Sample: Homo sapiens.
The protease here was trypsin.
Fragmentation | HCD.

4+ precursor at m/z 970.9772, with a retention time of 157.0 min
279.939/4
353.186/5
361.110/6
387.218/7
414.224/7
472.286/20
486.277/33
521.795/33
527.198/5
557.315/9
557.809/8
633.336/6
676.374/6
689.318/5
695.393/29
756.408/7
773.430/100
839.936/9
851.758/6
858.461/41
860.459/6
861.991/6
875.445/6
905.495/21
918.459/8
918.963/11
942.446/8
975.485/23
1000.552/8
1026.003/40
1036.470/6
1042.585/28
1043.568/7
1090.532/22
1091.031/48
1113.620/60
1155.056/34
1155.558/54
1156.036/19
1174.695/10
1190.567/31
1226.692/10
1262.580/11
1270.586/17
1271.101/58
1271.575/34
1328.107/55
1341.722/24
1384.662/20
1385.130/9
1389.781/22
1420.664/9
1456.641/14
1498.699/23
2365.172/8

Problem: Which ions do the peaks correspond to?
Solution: 472.286 y4, 676.374 y6 +GF, 773.430 y7 +P, 387.218 y7²⁺, 1000.552 y9 +NI, 918.459 y16²⁺, 975.485 y17²⁺ +N, 1026.003 y18²⁺ +T, 1090.532 y19²⁺ +E, 1155.056 y20²⁺ +E, 1190.567 y21²⁺ +A, 1270.586 y22²⁺ +C[Carbamidomethyl], 1328.107 y23²⁺ +D, 1384.662 y24²⁺ +L, 414.224 b3 +AWR, 695.393 b6 +PAL, 858.461 b7 +Y, 486.277 b8²⁺ +L, 1042.585 b9 +A, 521.795 b9²⁺, 1113.620 b10 +A, 557.315 b10²⁺, 1226.692 b11 +L, 1341.722 b12 +D, 756.408 y7-NH3, 918.963 y16²⁺ isotope, 1091.031 y19²⁺ isotope, 1155.558 y20²⁺ isotope

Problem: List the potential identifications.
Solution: AWRPALYLAALDC[Carbamidomethyl]AEETNSAVC[Carbamidomethyl]RDFNIPGFPTVR
Confidence: very high, 99%
Other possibilities: none found